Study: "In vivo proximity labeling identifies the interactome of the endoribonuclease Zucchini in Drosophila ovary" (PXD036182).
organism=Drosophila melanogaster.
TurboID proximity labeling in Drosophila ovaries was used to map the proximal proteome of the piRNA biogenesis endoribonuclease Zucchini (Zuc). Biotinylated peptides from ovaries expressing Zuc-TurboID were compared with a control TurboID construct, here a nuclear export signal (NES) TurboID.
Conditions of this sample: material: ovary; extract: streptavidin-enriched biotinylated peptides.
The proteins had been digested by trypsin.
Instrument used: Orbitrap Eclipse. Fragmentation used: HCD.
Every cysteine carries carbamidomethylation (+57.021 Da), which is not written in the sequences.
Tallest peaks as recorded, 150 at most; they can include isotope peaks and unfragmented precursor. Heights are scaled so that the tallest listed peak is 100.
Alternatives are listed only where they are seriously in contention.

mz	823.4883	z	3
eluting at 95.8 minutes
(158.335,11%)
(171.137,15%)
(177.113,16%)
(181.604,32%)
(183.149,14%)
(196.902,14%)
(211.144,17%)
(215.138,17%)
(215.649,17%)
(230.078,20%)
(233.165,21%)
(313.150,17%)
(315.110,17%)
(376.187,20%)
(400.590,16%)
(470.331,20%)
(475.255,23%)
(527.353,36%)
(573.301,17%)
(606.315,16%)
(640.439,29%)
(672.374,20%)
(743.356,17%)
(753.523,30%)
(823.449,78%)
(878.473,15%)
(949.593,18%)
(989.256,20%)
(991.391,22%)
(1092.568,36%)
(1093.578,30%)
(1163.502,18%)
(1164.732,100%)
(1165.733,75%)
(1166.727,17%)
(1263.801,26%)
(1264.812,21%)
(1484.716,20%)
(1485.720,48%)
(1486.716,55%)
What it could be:
- LFDVLVGANYIVPTNVLLGPLIK (fairly high)
Mods: none
Calculated monoisotopic mass: 2467.4454 Da
Explained intensity: 50%
Cleavages seen: 9 of 22
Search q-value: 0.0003
Protein match: Leucine-rich PPR motif-containing protein, mitochondrial (bsf, Q9VJ86)
Position in protein: 811-833
Species: Drosophila melanogaster
Observed mass: 2467.443 Da
Identified fragments: int(PL-CO) = 183.149 | int(PL) = 211.144 | a2 = 233.165 | int(PTN) = 313.150 | b3 = 376.187 | y4 = 470.331 | b4 = 475.255 | y5 = 527.353 | y6 = 640.439 | y7 = 753.523 | b10 = 1092.568 | b10 isotope = 1093.578 | y11 = 1164.732 | y11 isotope = 1165.733 | y11 2nd isotope = 1166.727 | y12 = 1263.801 | y12 isotope = 1264.812